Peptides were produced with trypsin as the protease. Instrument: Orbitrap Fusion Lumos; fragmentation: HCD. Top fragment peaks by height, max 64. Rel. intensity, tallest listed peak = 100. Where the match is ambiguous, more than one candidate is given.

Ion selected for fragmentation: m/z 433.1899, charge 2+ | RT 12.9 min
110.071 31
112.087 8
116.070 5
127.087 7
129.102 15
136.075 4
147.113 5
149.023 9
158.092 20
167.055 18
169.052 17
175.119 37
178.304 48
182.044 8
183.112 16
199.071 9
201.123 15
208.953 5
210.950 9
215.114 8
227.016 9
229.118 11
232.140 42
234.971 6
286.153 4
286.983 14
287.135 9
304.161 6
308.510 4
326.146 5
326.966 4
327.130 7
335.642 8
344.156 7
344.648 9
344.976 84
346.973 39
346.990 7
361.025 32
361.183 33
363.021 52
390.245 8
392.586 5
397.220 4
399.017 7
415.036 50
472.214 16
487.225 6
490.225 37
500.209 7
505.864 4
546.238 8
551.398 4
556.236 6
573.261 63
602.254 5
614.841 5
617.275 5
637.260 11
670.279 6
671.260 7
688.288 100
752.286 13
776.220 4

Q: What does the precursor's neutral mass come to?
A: Neutral mass: 864.365 Da; formula: (m/z − 1.00728) × 2.

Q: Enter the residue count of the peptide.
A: 7 amino acid residues.

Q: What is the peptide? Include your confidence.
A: LDM(ox)EEGR
Estimated confidence: very high
Alternatives: none

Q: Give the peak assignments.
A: y1 +R 175.12 | y2 +G 232.14 | y3 +E 361.18 | y4 +E 490.23 | y5 +M(ox) 637.26 | y6 +D 752.29 | b2 +LD 229.12 | y1-NH3 158.09 | y2-NH3 215.11 | y3-NH3 344.16 | y4-H2O 472.21 | y5-CH4SO 573.26 | y6-CH4SO 688.29 | a2 201.12 | immonium R-NH3 112.09